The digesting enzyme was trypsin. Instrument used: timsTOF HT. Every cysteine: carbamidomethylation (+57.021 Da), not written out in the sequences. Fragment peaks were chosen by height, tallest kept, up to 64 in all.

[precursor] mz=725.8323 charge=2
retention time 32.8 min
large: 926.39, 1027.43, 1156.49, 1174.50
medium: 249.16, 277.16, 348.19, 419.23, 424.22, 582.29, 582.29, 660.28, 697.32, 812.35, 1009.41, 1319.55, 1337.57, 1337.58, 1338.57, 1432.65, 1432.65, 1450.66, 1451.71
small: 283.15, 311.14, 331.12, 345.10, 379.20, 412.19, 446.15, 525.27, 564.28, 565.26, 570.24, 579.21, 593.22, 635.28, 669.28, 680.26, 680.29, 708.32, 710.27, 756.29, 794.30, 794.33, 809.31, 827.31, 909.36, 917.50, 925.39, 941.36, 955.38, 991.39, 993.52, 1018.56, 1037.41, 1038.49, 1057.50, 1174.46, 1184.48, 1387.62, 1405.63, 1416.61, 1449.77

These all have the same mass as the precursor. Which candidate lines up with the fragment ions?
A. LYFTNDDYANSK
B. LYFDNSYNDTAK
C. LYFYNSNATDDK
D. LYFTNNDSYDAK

Answer: A (LYFTNDDYANSK).

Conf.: very strong
Fragment annotation:
| m/z | ion |
|---|---|
| 348.19 | y3 +NSK |
| 419.23 | y4 +A |
| 582.29 | y5 +Y |
| 697.32 | y6 +D |
| 812.35 | y7 +D |
| 926.39 | y8 +N |
| 1027.43 | y9 +T |
| 1174.50 | y10 +F |
| 1337.57 | y11 +Y |
| 669.28 | y11++ |
| 277.16 | b2 +LY |
| 424.22 | b3 +F |
| 525.27 | b4 +T |
| 564.28 | y5-H2O |
| 565.26 | y5-NH3 |
| 680.29 | y6-NH3 |
| 794.33 | y7-H2O |
| 909.36 | y8-NH3 |
| 1156.49 | y10-H2O |
| 1319.55 | y11-H2O |
| 660.28 | y11-H2O++ |
| 249.16 | a2 |
| 283.15 | internal YF-CO |
| 311.14 | internal YF |
| 331.12 | internal TND |
| 345.10 | internal NDD |
| 412.19 | internal YFT |
| 446.15 | internal TNDD |
| 1338.57 | y11 isotope |